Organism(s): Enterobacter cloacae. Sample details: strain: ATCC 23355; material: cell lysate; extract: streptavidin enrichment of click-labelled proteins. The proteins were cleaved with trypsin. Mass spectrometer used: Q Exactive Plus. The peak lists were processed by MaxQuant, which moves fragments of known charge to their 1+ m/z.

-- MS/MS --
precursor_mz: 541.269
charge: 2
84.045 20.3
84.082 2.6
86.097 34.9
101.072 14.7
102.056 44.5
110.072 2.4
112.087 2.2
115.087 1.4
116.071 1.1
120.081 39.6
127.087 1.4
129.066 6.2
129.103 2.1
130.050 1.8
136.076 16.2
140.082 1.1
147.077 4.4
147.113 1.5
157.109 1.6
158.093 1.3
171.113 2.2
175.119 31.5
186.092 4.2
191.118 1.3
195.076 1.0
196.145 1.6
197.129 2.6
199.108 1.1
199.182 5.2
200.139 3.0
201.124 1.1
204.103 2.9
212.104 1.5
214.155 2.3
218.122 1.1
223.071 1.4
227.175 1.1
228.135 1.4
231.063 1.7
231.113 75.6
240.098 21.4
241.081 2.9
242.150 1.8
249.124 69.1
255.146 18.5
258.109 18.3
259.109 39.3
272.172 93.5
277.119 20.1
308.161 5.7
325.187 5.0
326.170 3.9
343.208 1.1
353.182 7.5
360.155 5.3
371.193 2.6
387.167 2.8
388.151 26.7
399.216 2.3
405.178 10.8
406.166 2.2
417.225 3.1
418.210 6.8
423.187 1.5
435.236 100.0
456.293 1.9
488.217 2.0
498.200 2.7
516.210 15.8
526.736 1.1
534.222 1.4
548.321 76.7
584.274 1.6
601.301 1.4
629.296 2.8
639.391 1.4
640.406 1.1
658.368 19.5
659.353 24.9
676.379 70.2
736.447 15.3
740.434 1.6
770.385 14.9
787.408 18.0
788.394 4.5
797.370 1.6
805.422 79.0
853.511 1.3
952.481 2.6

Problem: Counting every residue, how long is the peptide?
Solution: The peptide has 8 residues.

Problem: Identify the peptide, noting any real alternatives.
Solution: EFEQIYPR
Match confidence: 99%
Lower-ranked matches: -

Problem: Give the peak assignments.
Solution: 84.045 immonium E-H2O; 86.097 immonium L/I; 101.072 immonium Q; 102.056 a(1); 112.087 immonium R-NH3; 120.081 immonium F; 136.076 immonium Y; 157.109 y(1)-H2O; 158.093 y(1)-NH3; 175.119 y(1); 214.155 int(QI-CO); 240.098 int(EQ-H2O); 242.150 int(QI); 249.124 a(2); 255.146 y(2)-NH3; 258.109 int(EQ); 259.109 b(2)-H2O; 272.172 y(2); 277.119 b(2); 353.182 int(EQI-H2O); 371.193 int(EQI); 387.167 int(FEQ-H2O); 388.151 b(3)-H2O; 405.178 int(FEQ); 406.166 b(3); 417.225 y(3)-H2O; 418.210 y(3)-NH3; 435.236 y(3); 516.210 b(4)-H2O; 534.222 b(4); 548.321 y(4); 629.296 b(5)-H2O; 659.353 y(5)-NH3; 676.379 y(5); 787.408 y(6)-H2O; 788.394 y(6)-NH3; 805.422 y(6)